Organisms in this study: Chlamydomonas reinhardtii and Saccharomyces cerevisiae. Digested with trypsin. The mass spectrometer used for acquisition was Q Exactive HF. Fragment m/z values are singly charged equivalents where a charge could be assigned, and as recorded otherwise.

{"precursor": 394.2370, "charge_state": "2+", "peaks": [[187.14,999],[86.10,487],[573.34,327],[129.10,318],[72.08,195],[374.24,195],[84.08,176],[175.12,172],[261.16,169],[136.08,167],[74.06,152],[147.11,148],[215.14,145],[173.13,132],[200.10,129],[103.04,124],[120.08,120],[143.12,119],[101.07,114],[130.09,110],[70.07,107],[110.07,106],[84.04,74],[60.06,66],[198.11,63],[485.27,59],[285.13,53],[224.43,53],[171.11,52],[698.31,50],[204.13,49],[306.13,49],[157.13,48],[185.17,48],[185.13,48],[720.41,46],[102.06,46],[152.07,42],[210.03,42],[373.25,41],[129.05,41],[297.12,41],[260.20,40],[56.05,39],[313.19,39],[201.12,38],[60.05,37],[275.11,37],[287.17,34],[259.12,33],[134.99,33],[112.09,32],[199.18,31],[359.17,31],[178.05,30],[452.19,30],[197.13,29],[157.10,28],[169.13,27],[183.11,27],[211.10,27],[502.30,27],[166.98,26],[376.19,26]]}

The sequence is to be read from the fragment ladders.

With m/z 394.2370 and charge 2+, the precursor has a neutral mass of 786.459 Da.

The y-ion series, read from the C-terminus, with a start of 19.018 (water plus a proton):
y1 147.11: +128.09 = K
y2 204.13: +57.02 = G
y3 261.16: +57.03 = G
y4 374.24: +113.08 = L/I
y5 502.30: +128.06 = Q
y6 573.34: +71.04 = A
From: last y ion; to: whole peptide (MH+); difference: 214.13 = possibly L/I + T (order not shown)

So far the sequence reads [214.13 Da]AQLGGK, with masses in place of the unread parts. L is written for L/I.

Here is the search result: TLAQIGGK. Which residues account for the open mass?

214.13: TL, 214.132 by calculation
Total: 786.460 Da calculated, 786.459 Da from the precursor.

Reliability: 99%
Peaks accounted for: 74.06 a1 | 84.04 immonium Q-NH3 | 84.08 immonium K-NH3 | 86.10 immonium L/I | 101.07 immonium Q | 129.10 y1-H2O | 130.09 y1-NH3 | 143.12 internal IG-CO | 147.11 y1 | 157.13 internal LA-CO | 171.11 internal IG | 185.13 internal LA | 187.14 a2 | 197.13 b2-H2O | 200.10 internal AQ | 204.13 y2 | 215.14 b2 | 261.16 y3 | 287.17 y6^2 | 313.19 internal LAQ | 374.24 y4 | 485.27 y5-NH3 | 502.30 y5 | 573.34 y6